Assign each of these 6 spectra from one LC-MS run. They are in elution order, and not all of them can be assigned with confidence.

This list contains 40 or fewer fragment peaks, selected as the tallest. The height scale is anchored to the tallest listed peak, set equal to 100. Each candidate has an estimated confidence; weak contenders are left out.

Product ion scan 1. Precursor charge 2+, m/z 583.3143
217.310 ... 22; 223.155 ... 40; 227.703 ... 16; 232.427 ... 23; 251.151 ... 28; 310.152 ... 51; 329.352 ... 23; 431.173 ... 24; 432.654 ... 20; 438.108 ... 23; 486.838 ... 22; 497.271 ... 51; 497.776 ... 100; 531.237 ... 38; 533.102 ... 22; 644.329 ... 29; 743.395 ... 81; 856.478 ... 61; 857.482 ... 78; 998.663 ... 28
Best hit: TAHIVLED[-18.0106]GTK
How sure: moderate
Could also be: TAHIVLEDGT[-18.0106]K (very weak); TAHIVLE[-18.0106]DGTK (very weak)
Same sequence; the site is what is uncertain.
Species: Mus musculus
Measured neutral mass: 1164.614 Da
Assignments under the best match: 310.15 (b3), 497.27 (y9++), 531.24 (y5), 644.33 (y6), 743.40 (y7), 856.48 (y8)

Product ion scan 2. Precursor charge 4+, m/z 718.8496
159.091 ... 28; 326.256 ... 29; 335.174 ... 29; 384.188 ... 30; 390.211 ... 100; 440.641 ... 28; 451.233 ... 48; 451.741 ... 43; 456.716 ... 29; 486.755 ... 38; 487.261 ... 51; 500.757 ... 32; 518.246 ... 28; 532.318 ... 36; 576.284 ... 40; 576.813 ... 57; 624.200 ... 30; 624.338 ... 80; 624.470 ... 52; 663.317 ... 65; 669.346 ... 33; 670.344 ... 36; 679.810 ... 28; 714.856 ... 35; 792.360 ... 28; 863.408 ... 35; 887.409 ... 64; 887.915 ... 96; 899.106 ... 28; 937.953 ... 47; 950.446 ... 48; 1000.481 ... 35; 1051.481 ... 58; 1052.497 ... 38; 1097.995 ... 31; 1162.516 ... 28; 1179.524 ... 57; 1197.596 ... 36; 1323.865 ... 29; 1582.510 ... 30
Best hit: [+27.9949]-KNNRQPYAVSELAGHQTSAESWGTGR
How sure: very weak
Measured neutral mass: 2871.369 Da
Assignments: 159.09 (Imm-W), 335.17 (b5++), 390.21 (y4), 456.72 (b7-NH3++), 500.76 (b8++), 576.28 (y5), 663.32 (y6), 669.35 (b5), 714.86 (b12++), 792.36 (y7), 863.41 (y8), 887.41 (y17++), 887.92 (y17++ 13C), 950.45 (y9), 1000.48 (b8), 1051.48 (y10), 1162.52 (y11-NH3), 1179.52 (y11)

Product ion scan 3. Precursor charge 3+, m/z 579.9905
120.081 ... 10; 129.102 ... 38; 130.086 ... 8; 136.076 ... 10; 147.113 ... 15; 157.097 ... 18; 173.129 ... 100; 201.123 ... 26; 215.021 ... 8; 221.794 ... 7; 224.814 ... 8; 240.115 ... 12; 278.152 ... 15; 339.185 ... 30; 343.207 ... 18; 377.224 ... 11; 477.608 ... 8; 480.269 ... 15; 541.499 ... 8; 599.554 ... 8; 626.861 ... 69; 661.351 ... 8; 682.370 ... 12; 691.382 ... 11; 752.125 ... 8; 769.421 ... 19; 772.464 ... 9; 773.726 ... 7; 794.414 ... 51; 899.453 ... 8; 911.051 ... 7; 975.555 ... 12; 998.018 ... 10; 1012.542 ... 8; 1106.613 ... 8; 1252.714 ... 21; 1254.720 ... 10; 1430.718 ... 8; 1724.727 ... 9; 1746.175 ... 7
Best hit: TVGVEPAAD[-18.0106]GKGVVVVMK
How sure: very weak
Measured neutral mass: 1736.950 Da
Assignments: 129.10 (y1-H2O), 130.09 (y1-NH3), 147.11 (y1), 157.10 (int(VG)), 173.13 (a2), 201.12 (b2), 278.15 (y2), 377.22 (y3), 626.86 (y13++), 682.37 (y14-H2O++), 691.38 (y14++), 769.42 (y16++), 1252.71 (y13)

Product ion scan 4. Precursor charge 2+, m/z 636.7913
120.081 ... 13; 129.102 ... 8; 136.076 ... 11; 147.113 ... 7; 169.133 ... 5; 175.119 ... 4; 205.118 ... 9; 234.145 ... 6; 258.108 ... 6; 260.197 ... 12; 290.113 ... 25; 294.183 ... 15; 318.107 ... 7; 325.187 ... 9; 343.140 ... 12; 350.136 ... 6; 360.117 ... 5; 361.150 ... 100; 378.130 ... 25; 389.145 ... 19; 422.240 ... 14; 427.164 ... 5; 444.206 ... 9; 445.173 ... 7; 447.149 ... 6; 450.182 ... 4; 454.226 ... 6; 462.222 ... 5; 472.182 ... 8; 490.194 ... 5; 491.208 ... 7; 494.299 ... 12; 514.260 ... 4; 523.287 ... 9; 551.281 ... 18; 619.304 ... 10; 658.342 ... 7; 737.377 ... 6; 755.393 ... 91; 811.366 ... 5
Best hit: AD[-18.0106]GYEPPVQESV
How sure: very weak
Measured neutral mass: 1271.568 Da
Assignments: 136.08 (Imm-Y), 205.12 (y2), 294.18 (int(PPV)), 318.11 (int(D[-18.0106]GY)), 325.19 (int(PVQ)), 350.14 (int(GYE)), 361.15 (a4), 389.15 (b4), 422.24 (int(PPVQ)), 444.21 (y4-H2O), 447.15 (int(D[-18.0106]GYE)), 462.22 (y4), 551.28 (int(PPVQE)), 658.34 (y6), 737.38 (y7-H2O), 755.39 (y7), 811.37 (b8)

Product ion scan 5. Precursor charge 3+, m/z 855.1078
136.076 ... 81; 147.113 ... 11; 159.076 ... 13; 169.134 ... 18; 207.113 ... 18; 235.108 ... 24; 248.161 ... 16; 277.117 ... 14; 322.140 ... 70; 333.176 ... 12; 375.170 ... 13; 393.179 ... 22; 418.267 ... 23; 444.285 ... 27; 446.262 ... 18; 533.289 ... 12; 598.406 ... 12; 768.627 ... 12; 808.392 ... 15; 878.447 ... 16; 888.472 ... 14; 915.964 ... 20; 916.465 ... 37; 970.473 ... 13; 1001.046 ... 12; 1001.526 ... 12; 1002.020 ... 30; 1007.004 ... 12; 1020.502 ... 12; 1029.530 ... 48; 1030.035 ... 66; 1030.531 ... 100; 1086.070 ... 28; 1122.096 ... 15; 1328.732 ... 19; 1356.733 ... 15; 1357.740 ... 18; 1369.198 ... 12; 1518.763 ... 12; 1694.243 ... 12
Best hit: SAYALGGLGSGIC[+57.0215]PNKET[+27.9949]LIDLGTK
How sure: very weak
Could also be: SAYALGGLGS[+27.9949]GIC[+57.0215]PNKETLIDLGTK (very weak); SAYALGGLGSGIC[+57.0215]PNKETLIDLGT[+27.9949]K (very weak)
Same sequence; the site is what is uncertain.
Measured neutral mass: 2562.302 Da
Assignments under the best match: 136.08 (Imm-Y), 147.11 (y1), 159.08 (b2), 207.11 (int(AY-CO)), 235.11 (int(AY)), 248.16 (y2), 322.14 (b3), 375.17 (b4-H2O), 393.18 (b4), 418.27 (y4), 533.29 (y5), 878.45 (y16-H2O++), 915.96 (y17++), 916.47 (b11-H2O), 1007.00 (b20-H2O++), 1029.53 (y20++), 1030.04 (y20++ 13C), 1030.53 (y20++ 13C2), 1086.07 (y21++), 1356.73 (y12), 1357.74 (y12 13C)

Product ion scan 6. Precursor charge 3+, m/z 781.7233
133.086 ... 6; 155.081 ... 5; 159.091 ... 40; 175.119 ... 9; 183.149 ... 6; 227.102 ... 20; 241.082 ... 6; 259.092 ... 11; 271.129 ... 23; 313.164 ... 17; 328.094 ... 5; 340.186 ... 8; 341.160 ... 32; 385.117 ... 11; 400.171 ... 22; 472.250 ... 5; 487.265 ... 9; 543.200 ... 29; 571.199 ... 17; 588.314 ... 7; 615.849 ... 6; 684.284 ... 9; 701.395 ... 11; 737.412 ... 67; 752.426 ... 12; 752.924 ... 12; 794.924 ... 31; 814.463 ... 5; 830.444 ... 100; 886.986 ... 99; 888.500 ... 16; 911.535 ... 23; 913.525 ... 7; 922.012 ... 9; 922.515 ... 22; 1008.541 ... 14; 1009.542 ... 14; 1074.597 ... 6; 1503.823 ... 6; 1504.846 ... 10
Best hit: C[+39.9949]SPGWLADGSVRYPIITPSQR
How sure: moderate
Measured neutral mass: 2342.148 Da
Assignments: 155.08 (int(PG)), 159.09 (Imm-W), 175.12 (y1), 328.09 (b3), 341.16 (int(PGW)), 385.12 (b4), 487.27 (y4), 543.20 (a5), 571.20 (b5), 588.31 (y5), 615.85 (y10++), 684.28 (b6), 701.40 (y6), 737.41 (y13++), 794.92 (y14++), 814.46 (y7), 830.44 (y15++), 886.99 (y16++), 911.54 (y8), 1008.54 (y18++), 1074.60 (y9)

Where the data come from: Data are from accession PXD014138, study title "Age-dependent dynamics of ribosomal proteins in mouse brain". The sample material stems from Mus musculus. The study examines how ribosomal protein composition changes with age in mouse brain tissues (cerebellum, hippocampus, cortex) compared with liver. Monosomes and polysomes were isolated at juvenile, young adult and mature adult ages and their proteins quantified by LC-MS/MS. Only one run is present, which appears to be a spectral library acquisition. Sample details: strain: CD-1 IGS. Digestion: trypsin. Instrument of acquisition: Orbitrap Fusion.